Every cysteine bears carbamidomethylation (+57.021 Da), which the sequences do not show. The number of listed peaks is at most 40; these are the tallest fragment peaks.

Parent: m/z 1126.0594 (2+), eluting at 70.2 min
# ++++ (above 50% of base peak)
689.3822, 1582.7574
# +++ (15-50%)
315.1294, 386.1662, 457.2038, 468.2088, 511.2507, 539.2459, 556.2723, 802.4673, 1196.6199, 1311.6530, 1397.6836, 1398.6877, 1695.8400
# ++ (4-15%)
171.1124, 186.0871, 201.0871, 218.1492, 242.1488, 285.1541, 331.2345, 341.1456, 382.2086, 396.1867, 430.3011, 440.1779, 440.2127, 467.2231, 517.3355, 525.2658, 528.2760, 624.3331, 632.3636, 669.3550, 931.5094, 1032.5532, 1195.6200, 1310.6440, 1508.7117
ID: VAAENAIGQSDYTEIGDSVLAK
Match confidence: 0.99
Modifications: none | Molecular formula: C96H155N25O37 | Calculated monoisotopic mass: 2250.1016 Da | Matched intensity: 78% | Cleavages seen: 16 of 21 | Species: Mus musculus | Neutral mass: 2250.104 Da
Fragment assignments: b2 = 171.11, int. NA = 186.09, int. AE = 201.09, y2 = 218.15, b3 = 242.15, int. AEN = 315.13, y3 = 331.23, int. AAEN = 386.17, y4 = 430.30, b5-H2O = 467.22, b5-NH3 = 468.21, y5 = 517.34, a6 = 528.28, b6-NH3 = 539.25, b6 = 556.27, y6 = 632.36, b7 = 669.36, y7 = 689.38, y8 = 802.47, y9 = 931.51, y10 = 1032.55, y11 = 1195.62, y12 = 1310.64, y13 = 1397.68, y13 M+1 = 1398.69, y14-NH3 = 1508.71, y15 = 1582.76, y16 = 1695.84

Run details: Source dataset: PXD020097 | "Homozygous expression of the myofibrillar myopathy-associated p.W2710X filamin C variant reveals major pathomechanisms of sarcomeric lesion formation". The sample comes from Mus musculus. Recorded for this sample: material: soleus muscle fiber sarcoplasm, laser-microdissected; extract: tryptic digest. The digest was prepared with trypsin. Mass spectrometer used: Q Exactive.